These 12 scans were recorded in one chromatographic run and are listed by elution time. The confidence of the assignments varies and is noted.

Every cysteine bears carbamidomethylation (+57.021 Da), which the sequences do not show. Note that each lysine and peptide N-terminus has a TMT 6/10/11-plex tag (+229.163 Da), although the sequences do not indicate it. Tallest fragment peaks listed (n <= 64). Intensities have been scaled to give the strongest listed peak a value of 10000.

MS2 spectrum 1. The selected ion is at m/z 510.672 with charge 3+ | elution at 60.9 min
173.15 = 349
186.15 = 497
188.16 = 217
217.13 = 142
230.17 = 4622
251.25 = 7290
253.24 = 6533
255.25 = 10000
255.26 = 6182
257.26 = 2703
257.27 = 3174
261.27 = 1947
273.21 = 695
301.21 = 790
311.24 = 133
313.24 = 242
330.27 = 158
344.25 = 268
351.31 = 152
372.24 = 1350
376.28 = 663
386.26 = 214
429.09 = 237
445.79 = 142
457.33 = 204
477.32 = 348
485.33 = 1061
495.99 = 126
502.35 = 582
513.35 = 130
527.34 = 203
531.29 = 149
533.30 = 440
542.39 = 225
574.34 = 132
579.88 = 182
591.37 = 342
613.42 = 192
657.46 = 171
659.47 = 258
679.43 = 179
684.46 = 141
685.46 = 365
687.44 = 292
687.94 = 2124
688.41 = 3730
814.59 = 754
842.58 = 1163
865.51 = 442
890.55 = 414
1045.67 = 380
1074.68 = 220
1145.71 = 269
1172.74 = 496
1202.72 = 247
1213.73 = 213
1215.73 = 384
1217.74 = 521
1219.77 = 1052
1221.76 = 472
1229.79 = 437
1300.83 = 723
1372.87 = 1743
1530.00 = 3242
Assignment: AALKPNTK, 0.99
Chemical formula: C61[13C]12H127N14[15N]3O17; Monoisotopic mass: 1528.9909 Da; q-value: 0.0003; Protein: Cystathionine gamma-lyase (A0A3Q2CUV2)
Peak labels: 376.28 -> y(1), 477.32 -> y(2), 591.37 -> y(3), 688.41 -> y(4), 1045.67 -> y(5), 579.88 -> y(6)²⁺, 1229.79 -> y(7), 301.21 -> b(1), 372.24 -> b(2), 485.33 -> b(3), 842.58 -> b(4), 527.34 -> b(6)²⁺, 574.34 -> y(3)-NH3, 273.21 -> a(1), 344.25 -> a(2), 457.33 -> a(3), 814.59 -> a(4), 1530.00 -> precursor, 230.17 -> cleaved tag

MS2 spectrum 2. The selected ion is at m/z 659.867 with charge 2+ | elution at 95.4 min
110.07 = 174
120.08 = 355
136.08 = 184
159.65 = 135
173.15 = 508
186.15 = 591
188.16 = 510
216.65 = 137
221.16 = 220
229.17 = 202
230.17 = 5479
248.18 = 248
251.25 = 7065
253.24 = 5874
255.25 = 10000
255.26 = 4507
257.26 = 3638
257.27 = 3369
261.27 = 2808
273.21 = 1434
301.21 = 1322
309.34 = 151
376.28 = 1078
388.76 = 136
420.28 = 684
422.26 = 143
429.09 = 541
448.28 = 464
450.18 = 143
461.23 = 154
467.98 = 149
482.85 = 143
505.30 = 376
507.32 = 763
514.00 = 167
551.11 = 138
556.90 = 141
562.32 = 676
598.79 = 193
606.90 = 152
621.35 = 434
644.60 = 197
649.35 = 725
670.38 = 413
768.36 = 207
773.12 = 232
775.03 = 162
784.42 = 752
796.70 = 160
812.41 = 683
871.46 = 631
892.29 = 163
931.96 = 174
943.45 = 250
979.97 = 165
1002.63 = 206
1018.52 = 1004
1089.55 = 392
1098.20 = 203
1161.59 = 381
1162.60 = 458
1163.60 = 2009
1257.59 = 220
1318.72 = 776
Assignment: AFGGSYMK, 0.99
Chemical formula: C55[13C]8H97N11[15N]2O15S; Monoisotopic mass: 1317.7157 Da; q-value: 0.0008; Protein: Solute carrier organic anion transporter family member (A0A3Q2DKZ7)
Peak labels: 376.28 -> y(1), 507.32 -> y(2), 670.38 -> y(3), 871.46 -> y(6), 1018.52 -> y(7), 301.21 -> b(1), 448.28 -> b(2), 505.30 -> b(3), 562.32 -> b(4), 649.35 -> b(5), 812.41 -> b(6), 943.45 -> b(7), 273.21 -> a(1), 420.28 -> a(2), 621.35 -> a(5), 784.42 -> a(6), 1318.72 -> precursor, 120.08 -> imm F, 136.08 -> imm Y, 230.17 -> cleaved tag

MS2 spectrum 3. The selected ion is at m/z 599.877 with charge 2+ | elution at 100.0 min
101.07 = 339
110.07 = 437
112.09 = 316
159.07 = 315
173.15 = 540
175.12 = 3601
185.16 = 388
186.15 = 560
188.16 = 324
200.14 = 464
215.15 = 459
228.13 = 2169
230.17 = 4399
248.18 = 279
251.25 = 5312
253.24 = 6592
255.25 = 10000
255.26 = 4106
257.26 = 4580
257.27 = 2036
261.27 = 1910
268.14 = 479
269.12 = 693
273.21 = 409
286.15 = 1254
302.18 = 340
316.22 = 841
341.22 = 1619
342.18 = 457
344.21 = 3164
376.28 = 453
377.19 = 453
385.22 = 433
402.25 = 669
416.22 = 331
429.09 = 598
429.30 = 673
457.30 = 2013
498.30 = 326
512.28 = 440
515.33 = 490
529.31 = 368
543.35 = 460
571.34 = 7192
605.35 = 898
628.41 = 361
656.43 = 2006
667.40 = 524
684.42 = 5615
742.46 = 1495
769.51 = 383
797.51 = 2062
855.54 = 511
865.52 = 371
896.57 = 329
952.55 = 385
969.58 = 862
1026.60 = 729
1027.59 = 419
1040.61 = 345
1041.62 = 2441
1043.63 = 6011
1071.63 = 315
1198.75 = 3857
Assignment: NINLIVQR, 0.99
Chemical formula: C50[13C]4H96N15[15N]O14; Monoisotopic mass: 1197.7396 Da; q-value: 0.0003
Peak labels: 175.12 -> y(1), 402.25 -> y(3), 515.33 -> y(4), 628.41 -> y(5), 742.46 -> y(6), 855.54 -> y(7), 344.21 -> b(1), 457.30 -> b(2), 571.34 -> b(3), 684.42 -> b(4), 797.51 -> b(5), 896.57 -> b(6), 286.15 -> y(2)-NH3, 385.22 -> y(3)-NH3, 498.30 -> y(4)-NH3, 667.40 -> b(4)-NH3, 316.22 -> a(1), 429.30 -> a(2), 543.35 -> a(3), 656.43 -> a(4), 769.51 -> a(5), 1198.75 -> precursor, 341.22 -> int(INL), 101.07 -> imm Q, 112.09 -> imm R-NH3, 230.17 -> cleaved tag

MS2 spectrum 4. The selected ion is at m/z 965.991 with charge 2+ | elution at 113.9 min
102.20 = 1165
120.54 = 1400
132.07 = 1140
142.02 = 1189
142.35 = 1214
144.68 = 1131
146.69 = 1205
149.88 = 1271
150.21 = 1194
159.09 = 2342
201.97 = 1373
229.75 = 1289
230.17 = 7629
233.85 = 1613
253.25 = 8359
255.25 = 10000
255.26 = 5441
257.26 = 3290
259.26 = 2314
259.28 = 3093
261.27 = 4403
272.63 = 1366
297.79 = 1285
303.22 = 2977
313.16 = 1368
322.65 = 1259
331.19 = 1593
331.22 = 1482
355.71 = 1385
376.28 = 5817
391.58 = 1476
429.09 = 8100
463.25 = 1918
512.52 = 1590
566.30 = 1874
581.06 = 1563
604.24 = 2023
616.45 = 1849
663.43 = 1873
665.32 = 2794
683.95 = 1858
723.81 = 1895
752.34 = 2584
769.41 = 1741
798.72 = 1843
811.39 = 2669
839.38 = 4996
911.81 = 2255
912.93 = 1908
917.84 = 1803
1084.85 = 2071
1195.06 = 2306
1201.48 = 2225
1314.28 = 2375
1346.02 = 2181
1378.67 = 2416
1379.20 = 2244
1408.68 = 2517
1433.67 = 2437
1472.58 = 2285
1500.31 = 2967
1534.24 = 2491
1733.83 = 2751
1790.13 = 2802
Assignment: TCSSSSWWGSTVK, 0.99
Chemical formula: C79[13C]8H133N19[15N]2O26S; Monoisotopic mass: 1929.9660 Da; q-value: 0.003; Protein: pancreatic elastase (A0A3Q2E4F6)
Peak labels: 376.28 -> y(1), 663.43 -> y(4), 331.22 -> b(1), 665.32 -> b(4), 752.34 -> b(5), 839.38 -> b(6), 303.22 -> a(1), 463.25 -> a(2), 811.39 -> a(6), 159.09 -> imm W, 230.17 -> cleaved tag

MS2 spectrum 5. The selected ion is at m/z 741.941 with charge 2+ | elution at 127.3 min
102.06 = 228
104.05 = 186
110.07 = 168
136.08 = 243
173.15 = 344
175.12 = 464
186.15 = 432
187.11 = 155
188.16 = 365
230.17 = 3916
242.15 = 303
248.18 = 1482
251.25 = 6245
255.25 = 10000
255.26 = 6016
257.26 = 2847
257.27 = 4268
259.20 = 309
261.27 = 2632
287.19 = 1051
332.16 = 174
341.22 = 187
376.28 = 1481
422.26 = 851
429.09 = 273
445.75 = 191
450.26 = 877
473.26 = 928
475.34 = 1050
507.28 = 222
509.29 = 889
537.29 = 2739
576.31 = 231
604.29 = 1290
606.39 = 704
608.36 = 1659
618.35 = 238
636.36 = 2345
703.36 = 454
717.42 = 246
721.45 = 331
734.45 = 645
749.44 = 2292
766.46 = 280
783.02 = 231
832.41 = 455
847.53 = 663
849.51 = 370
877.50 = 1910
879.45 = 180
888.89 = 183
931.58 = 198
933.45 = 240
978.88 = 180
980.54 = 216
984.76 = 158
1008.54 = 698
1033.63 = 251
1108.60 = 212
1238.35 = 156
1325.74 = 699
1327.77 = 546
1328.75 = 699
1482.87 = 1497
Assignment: GYSVLQMVK, 0.99
Chemical formula: C62[13C]8H117N13[15N]2O17S; Monoisotopic mass: 1481.8682 Da; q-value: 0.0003; Protein: UDP-glucose 4-epimerase (A0A3Q2FNY4)
Peak labels: 376.28 -> y(1), 475.34 -> y(2), 606.39 -> y(3), 734.45 -> y(4), 847.53 -> y(5), 1033.63 -> y(7), 287.19 -> b(1), 450.26 -> b(2), 537.29 -> b(3), 636.36 -> b(4), 749.44 -> b(5), 877.50 -> b(6), 1008.54 -> b(7), 717.42 -> y(4)-NH3, 618.35 -> b(4)-H2O, 259.20 -> a(1), 422.26 -> a(2), 509.29 -> a(3), 608.36 -> a(4), 721.45 -> a(5), 849.51 -> a(6), 980.54 -> a(7), 1482.87 -> precursor, 341.22 -> int(VLQ), 104.05 -> imm M, 136.08 -> imm Y, 230.17 -> cleaved tag

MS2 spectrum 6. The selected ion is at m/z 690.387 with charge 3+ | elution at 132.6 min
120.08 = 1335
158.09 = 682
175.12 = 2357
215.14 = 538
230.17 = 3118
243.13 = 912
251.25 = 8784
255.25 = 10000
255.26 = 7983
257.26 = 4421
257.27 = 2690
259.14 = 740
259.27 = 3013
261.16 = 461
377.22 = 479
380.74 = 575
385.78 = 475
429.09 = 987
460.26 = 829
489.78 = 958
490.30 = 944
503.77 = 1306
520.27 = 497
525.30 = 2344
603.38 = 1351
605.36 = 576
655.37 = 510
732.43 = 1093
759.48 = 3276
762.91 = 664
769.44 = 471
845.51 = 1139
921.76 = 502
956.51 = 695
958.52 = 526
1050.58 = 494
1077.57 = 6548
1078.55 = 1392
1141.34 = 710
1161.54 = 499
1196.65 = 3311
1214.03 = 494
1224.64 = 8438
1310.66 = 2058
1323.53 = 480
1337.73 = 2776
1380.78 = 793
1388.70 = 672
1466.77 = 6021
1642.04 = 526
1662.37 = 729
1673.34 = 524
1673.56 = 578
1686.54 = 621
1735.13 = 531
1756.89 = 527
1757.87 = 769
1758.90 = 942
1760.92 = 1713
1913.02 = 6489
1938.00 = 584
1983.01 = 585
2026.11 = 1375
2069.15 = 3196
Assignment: GKDCSAFIEILTTR, 0.99
Chemical formula: C85[13C]8H155N21[15N]2O27S; Monoisotopic mass: 2068.1393 Da; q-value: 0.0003; Protein: Annexin (A0A3Q2CCN7)
Peak labels: 175.12 -> y(1), 377.22 -> y(3), 490.30 -> y(4), 603.38 -> y(5), 732.43 -> y(6), 845.51 -> y(7), 1310.66 -> y(11), 759.48 -> b(3), 460.26 -> b(4)²⁺, 503.77 -> b(5)²⁺, 1077.57 -> b(6), 1224.64 -> b(7), 1337.73 -> b(8), 1466.77 -> b(9), 158.09 -> y(1)-NH3, 259.14 -> y(2)-NH3, 1196.65 -> a(7), 2069.15 -> precursor, 120.08 -> imm F, 230.17 -> cleaved tag

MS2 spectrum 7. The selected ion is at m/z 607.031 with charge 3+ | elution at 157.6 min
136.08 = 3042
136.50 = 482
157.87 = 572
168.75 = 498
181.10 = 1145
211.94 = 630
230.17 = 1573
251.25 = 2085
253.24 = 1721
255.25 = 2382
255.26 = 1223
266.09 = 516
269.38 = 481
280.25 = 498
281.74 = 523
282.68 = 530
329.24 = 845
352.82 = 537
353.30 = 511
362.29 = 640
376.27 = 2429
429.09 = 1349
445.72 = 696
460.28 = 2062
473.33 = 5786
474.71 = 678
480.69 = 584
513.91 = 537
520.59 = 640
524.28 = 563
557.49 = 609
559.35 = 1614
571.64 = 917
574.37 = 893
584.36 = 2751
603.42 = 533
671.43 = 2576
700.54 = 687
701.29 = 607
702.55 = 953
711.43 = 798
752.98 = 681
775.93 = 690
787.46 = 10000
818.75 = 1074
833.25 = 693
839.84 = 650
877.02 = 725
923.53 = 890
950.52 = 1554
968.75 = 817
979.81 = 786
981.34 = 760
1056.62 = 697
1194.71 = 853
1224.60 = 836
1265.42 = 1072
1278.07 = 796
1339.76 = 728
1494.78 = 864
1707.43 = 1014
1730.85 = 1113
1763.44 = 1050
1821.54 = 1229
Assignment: VMVLDYVVPTPK, 0.99
Chemical formula: C80[13C]8H145N15[15N]2O21S; Monoisotopic mass: 1818.0731 Da; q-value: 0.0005; Protein: thioredoxin-disulfide reductase (NADPH) (A0A3Q2C8C1)
Peak labels: 376.27 -> y(1), 473.33 -> y(2), 574.37 -> y(3), 671.43 -> y(4), 329.24 -> b(1), 460.28 -> b(2), 559.35 -> b(3), 787.46 -> b(5), 950.52 -> b(6), 136.08 -> imm Y, 230.17 -> cleaved tag

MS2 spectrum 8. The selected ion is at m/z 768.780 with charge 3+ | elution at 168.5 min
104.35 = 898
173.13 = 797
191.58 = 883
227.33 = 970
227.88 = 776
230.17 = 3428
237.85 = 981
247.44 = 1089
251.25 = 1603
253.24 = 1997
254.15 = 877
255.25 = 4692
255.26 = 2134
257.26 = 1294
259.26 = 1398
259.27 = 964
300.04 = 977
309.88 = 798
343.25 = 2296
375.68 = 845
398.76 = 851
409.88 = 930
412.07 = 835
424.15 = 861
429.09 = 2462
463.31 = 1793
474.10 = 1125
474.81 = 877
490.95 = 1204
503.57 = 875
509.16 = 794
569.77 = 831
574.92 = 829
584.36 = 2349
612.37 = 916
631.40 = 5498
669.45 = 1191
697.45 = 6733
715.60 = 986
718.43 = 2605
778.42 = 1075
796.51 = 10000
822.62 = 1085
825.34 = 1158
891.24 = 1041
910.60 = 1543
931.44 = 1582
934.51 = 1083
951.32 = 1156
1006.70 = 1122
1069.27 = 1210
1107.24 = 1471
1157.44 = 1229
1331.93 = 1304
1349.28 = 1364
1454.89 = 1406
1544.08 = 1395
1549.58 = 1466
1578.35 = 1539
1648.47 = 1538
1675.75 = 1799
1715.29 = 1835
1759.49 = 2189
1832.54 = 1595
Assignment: LPSGLVIASLENYSPASK, 0.90
Chemical formula: C99[13C]8H176N22[15N]2O31; Monoisotopic mass: 2303.3142 Da; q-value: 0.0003; Protein: Ubiquinol-cytochrome c reductase core protein 2b (A0A3Q2DA38)
Peak labels: 463.31 -> y(2), 631.40 -> y(4), 718.43 -> y(5), 343.25 -> b(1), 584.36 -> b(4), 697.45 -> b(5), 796.51 -> b(6), 669.45 -> a(5), 230.17 -> cleaved tag

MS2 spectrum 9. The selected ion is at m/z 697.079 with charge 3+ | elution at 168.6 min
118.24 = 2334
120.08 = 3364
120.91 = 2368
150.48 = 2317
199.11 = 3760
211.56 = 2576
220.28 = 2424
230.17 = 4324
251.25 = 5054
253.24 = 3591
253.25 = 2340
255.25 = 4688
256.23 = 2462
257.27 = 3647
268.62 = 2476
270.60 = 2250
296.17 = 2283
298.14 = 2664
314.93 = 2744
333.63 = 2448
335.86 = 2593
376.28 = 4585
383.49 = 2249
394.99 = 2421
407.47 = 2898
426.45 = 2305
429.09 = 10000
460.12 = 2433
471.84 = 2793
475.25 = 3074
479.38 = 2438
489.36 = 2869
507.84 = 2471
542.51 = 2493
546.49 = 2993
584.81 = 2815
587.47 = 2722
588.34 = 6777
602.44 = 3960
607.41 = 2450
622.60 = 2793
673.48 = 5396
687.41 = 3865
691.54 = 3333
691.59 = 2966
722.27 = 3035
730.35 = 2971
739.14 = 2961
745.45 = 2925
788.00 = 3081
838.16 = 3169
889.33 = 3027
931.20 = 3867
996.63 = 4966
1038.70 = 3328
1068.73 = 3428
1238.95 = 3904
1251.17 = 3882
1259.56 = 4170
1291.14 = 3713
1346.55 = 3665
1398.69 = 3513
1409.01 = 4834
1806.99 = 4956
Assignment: GMGLVSTAFPPEALLK, 0.99
Chemical formula: C91[13C]8H163N19[15N]2O25S; Monoisotopic mass: 2088.2059 Da; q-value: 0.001; Protein: Amidophosphoribosyltransferase (A0A3Q2FSJ9)
Peak labels: 376.28 -> y(1), 489.36 -> y(2), 602.44 -> y(3), 673.48 -> y(4), 996.63 -> y(7), 475.25 -> b(3), 588.34 -> b(4), 687.41 -> b(5), 120.08 -> imm F, 230.17 -> cleaved tag

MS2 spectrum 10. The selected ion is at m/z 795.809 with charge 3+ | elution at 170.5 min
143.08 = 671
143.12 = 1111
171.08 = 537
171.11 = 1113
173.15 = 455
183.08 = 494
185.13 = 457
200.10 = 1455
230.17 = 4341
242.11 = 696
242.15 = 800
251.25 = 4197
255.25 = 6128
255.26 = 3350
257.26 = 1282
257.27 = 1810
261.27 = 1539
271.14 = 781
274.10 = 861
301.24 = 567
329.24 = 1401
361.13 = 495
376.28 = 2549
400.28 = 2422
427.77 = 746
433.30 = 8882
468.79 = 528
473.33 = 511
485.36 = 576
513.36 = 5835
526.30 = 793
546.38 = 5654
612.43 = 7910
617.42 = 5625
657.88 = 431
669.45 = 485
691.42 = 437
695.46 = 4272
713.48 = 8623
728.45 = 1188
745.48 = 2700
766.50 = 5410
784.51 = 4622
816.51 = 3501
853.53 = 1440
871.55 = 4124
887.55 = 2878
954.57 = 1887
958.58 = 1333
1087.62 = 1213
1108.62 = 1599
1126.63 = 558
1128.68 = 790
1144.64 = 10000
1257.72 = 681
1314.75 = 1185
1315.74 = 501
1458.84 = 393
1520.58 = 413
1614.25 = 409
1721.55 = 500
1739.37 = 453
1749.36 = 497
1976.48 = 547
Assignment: VAIVTASTDGIGLAAAQALGK, 0.99
Chemical formula: C100[13C]8H187N25[15N]2O32; Monoisotopic mass: 2384.4045 Da; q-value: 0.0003; Protein: Dehydrogenase/reductase (SDR family) member 4 (A0A3Q2DZ99)
Peak labels: 376.28 -> y(1), 433.30 -> y(2), 546.38 -> y(3), 617.42 -> y(4), 745.48 -> y(5), 816.51 -> y(6), 887.55 -> y(7), 958.58 -> y(8), 1128.68 -> y(10), 329.24 -> b(1), 400.28 -> b(2), 513.36 -> b(3), 612.43 -> b(4), 713.48 -> b(5), 784.51 -> b(6), 871.55 -> b(7), 1087.62 -> b(9), 1144.64 -> b(10), 1257.72 -> b(11), 1314.75 -> b(12), 728.45 -> y(5)-NH3, 695.46 -> b(5)-H2O, 766.50 -> b(6)-H2O, 853.53 -> b(7)-H2O, 954.57 -> b(8)-H2O, 1126.63 -> b(10)-H2O, 301.24 -> a(1), 485.36 -> a(3), 143.08 -> int(AA), 143.12 -> int(GI-CO), 171.11 -> int(GI), 185.13 -> int(AI), 200.10 -> int(AQ), 242.15 -> int(GLA), 271.14 -> int(AAQ), 274.10 -> int(TDG), 361.13 -> int(STDG), 230.17 -> cleaved tag

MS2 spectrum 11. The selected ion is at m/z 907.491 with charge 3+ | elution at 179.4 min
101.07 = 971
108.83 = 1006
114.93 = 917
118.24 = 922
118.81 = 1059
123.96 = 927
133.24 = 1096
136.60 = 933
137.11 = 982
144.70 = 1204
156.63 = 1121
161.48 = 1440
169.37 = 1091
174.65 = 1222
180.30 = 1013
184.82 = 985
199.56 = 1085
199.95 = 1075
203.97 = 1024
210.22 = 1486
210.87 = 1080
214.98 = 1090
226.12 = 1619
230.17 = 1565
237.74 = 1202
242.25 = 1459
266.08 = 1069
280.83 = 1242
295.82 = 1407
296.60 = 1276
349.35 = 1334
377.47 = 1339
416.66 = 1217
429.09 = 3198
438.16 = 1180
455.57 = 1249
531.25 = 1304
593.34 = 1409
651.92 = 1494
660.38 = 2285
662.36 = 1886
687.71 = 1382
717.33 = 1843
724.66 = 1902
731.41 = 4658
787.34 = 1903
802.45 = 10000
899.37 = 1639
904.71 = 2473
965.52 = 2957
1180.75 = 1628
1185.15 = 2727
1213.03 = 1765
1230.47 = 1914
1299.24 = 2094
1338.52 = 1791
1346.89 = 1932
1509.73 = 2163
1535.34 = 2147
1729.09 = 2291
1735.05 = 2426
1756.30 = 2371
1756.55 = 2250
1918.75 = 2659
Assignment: STLEAALQAANQGVATVGFPGAVYR, 0.60 / another sequence or form, 0.40
Peak labels: 662.36 -> y(6), 965.52 -> y(9), 660.38 -> b(4), 731.41 -> b(5), 802.45 -> b(6), 101.07 -> imm Q, 230.17 -> cleaved tag

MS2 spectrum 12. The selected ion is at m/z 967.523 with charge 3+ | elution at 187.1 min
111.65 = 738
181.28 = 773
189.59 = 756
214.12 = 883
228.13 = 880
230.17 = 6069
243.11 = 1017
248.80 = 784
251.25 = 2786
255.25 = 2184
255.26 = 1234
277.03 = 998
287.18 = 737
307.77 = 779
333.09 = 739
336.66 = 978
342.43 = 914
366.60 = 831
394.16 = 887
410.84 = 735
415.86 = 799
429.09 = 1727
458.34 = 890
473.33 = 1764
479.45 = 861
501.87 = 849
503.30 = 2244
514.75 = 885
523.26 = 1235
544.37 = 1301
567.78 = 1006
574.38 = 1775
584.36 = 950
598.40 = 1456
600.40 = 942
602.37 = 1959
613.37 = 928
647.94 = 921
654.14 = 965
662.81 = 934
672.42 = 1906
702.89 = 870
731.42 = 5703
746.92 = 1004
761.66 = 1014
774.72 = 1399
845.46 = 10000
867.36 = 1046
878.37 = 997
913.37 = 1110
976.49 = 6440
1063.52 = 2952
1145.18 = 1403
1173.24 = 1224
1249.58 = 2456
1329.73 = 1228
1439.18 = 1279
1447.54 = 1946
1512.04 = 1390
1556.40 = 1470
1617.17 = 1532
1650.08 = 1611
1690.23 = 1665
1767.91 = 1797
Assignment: SVSVENMSADQVAAALQNLAQAKP, 0.90
Chemical formula: C118[13C]8H212N32[15N]2O41S; Monoisotopic mass: 2899.5479 Da; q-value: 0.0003; Protein: NADH dehydrogenase [ubiquinone] 1 alpha subcomplex subunit 2 (A0A3Q2DB63)
Peak labels: 473.33 -> y(2), 544.37 -> y(3), 672.42 -> y(4), 503.30 -> b(3), 602.37 -> b(4), 731.42 -> b(5), 845.46 -> b(6), 976.49 -> b(7), 1063.52 -> b(8), 1249.58 -> b(10), 584.36 -> b(4)-H2O, 574.38 -> a(4), 214.12 -> int(AAA), 230.17 -> cleaved tag

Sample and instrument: Sample organism: Cyprinodon variegatus. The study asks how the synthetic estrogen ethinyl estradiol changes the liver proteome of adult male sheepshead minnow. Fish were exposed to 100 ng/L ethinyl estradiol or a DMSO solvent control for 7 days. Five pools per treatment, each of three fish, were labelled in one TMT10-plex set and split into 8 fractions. Recorded for this sample: run type: fraction series; material: liver; sex: male; TMT mix: 5 ethinyl estradiol 100 ng/L pools and 5 solvent control (DMSO) pools; time: 7 days exposure. Protease used: trypsin. MS used: LTQ Orbitrap Elite.